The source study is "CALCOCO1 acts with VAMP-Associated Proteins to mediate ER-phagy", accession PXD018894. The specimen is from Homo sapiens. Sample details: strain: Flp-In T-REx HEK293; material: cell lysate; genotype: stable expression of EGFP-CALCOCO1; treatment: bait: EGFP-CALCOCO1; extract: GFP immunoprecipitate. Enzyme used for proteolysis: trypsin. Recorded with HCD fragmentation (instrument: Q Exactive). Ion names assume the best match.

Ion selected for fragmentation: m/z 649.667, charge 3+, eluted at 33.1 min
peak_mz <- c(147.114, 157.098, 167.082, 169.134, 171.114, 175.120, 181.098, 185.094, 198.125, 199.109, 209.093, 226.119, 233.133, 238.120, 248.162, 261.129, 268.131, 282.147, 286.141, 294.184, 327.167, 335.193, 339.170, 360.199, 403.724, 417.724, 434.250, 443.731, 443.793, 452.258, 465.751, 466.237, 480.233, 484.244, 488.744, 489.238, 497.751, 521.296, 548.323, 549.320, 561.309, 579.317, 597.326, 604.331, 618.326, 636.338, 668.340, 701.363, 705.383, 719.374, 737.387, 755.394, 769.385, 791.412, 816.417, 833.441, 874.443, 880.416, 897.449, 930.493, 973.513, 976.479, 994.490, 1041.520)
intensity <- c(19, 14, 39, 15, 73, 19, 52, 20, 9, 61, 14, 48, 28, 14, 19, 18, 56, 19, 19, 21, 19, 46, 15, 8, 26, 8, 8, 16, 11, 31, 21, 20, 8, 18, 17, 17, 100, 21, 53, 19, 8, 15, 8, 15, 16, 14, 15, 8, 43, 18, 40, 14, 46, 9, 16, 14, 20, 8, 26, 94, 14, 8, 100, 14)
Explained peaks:
147.114,y1+
157.098,a2+
167.082,b2-H2O+
171.114,LG internal
181.098,TP-H2O internal
185.094,b2+
198.125,PQ-CO internal
199.109,TP internal
226.119,PQ internal
248.162,y2+
268.131,b3-H2O+
286.141,b3+
327.167,TPQ internal
335.193,y3+
465.751,y9-CH4SO++
466.237,b5-H2O+
484.244,b5+
488.744,y9-H2O++
489.238,y9-NH3++
497.751,y9++
521.296,y5+
579.317,b6-H2O+
597.326,b6+
604.331,y6-CH4SO+
636.338,b7-H2O+
668.340,y6+
705.383,y7-CH4SO+
737.387,b8-H2O+
755.394,b8+
769.385,y7+
833.441,y8-CH4SO+
880.416,y8-NH3+
897.449,y8+
930.493,y9-CH4SO+
976.479,y9-H2O+
994.490,y9+
Best hit: PSTPTLGTPTPQTM(ox)SVSTK - very strong
Modified residues: oxidation on M14
Chemical formula: C82H139N21O31S
Bond coverage: 13 of 18
Protein match: Transcription initiation factor TFIID subunit 9 (TAF9, Q16594)
Taxon: Homo sapiens
Measured neutral mass: 1945.979 Da